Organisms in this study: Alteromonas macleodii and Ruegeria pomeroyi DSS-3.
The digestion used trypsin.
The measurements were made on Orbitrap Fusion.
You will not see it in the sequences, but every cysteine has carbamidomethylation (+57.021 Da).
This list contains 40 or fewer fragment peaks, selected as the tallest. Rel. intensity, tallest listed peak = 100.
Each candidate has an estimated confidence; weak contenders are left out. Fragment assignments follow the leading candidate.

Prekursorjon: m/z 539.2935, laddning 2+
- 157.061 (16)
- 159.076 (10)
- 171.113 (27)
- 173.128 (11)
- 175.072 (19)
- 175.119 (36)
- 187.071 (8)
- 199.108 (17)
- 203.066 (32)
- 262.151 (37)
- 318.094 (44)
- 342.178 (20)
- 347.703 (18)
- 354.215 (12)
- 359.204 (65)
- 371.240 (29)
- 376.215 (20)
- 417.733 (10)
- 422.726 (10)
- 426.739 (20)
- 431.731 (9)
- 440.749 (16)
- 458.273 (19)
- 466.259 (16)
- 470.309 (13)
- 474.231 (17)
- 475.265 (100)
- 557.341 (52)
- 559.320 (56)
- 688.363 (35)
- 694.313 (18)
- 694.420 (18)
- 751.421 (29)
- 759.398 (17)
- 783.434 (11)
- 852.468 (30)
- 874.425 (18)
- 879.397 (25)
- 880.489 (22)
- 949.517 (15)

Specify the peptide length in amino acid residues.
Its length is 11 residues.

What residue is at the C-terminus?
R, that is, arginine.

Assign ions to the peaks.
175.119 y1 +R; 371.240 y3 +PV; 470.309 y4 +V; 557.341 y5 +S; 347.703 y6++ +H; 751.421 y7 +G; 376.215 y7++; 852.468 y8 +T; 426.739 y8++; 949.517 y9 +P; 475.265 y9++; 354.215 y3-NH3; 417.733 y8-H2O++; 466.259 y9-H2O++; 159.076 int TG; 171.113 int PT-CO; 199.108 int PT

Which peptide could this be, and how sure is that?
GAPTGHSVPVR
Est. probability: 0.99
Also possible: none in contention
Likely co-fragmented peptide: SDDAETVPSR (2+), giving 203.066 b2; 262.151 y2; 318.094 b3; 359.204 y3; 458.273 y4; 559.320 y5; 688.363 y6; 759.398 y7; 874.425 y8